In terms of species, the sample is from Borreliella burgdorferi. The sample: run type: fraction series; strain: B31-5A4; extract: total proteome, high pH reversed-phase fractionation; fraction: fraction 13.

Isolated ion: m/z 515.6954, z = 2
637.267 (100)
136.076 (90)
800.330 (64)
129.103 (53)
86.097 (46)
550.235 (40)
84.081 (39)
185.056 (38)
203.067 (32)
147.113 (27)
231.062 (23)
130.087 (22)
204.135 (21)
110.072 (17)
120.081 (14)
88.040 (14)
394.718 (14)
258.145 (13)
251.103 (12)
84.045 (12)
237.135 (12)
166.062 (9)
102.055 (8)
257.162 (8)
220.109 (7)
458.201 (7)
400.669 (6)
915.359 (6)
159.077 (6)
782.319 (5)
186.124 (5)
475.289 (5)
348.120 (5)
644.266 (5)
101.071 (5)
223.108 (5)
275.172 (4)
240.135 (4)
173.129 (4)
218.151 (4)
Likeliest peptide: unknown
Observed mass: 1029.376 Da